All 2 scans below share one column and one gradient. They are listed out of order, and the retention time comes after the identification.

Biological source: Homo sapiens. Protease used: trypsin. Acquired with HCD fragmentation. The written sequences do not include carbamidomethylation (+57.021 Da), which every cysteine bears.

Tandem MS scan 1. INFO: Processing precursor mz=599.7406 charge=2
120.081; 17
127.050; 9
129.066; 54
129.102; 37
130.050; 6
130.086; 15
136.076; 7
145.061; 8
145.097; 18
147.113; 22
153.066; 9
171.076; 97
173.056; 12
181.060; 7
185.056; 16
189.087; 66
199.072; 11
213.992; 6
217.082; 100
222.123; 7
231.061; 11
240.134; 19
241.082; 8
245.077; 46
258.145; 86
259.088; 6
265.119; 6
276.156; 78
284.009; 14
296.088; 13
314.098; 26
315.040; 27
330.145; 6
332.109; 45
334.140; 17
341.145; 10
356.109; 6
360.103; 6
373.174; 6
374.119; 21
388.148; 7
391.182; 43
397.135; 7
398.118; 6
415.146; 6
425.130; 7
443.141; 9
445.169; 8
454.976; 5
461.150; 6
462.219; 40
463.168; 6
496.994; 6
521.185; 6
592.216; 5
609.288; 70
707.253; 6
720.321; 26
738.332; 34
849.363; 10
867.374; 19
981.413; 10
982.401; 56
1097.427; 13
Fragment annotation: 147.113 y1, 276.156 y2, 391.182 y3, 462.219 y4, 609.288 y5, 738.332 y6, 867.374 y7, 982.401 y8, 1097.427 y9, 217.082 b2, 332.109 b3, 461.150 b4, 129.102 y1-H2O, 130.086 y1-NH3, 258.145 y2-H2O, 373.174 y3-H2O, 720.321 y6-H2O, 849.363 y7-H2O, 199.072 b2-H2O, 314.098 b3-H2O, 443.141 b4-H2O, 189.087 a2, 231.061 internal-DD, 245.077 internal-DE, 334.140 internal-FAD, 356.109 internal-DEQ(deam)-H2O, 360.103 internal-DDE, 374.119 internal-DEQ(deam), 521.185 internal-DEQ(deam)F, 120.081 F immonium
Rank 1: TDDEQ(deam)FADEK (confident, 99%)
Recorded at 26.4 min

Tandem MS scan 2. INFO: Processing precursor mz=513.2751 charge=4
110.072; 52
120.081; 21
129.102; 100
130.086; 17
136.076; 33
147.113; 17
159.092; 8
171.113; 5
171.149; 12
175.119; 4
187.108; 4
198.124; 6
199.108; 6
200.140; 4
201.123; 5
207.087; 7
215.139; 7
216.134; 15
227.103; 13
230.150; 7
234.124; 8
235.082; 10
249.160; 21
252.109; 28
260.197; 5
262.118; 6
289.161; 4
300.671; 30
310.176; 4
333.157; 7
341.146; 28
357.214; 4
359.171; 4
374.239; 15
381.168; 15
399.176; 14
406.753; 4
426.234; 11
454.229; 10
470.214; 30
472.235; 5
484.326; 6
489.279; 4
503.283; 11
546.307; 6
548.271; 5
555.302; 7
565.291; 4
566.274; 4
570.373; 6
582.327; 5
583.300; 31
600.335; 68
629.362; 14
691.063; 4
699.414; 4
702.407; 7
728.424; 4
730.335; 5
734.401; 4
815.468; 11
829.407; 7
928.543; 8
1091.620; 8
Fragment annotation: 147.113 y1, 260.197 y2, 374.239 y3, 503.283 y4, 600.335 y5, 300.671 y5++, 728.424 y6, 815.468 y7, 928.543 y8, 1091.620 y9, 546.307 y9++, 734.401 y12++, 252.109 b2, 399.176 b3, 470.214 b4, 583.300 b5, 730.335 b6, 129.102 y1-H2O, 130.086 y1-NH3, 357.214 y3-NH3, 582.327 y5-H2O, 235.082 b2-NH3, 381.168 b3-H2O, 565.291 b5-H2O, 566.274 b5-NH3, 555.302 a5, 198.124 internal-SK-H2O, 199.108 internal-PE-CO, 201.123 internal-IS, 216.134 internal-SK, 227.103 internal-PE, 230.150 internal-TK, 234.124 internal-NF-CO, 262.118 internal-NF, 333.157 internal-NFA, 341.146 internal-PEN, 454.229 internal-PENL, 110.072 H immonium, 120.081 F immonium, 136.076 Y immonium
Rank 1: HNFAIM(ox)TKYISKPENLK (confident, 99%)
Recorded at 33.4 min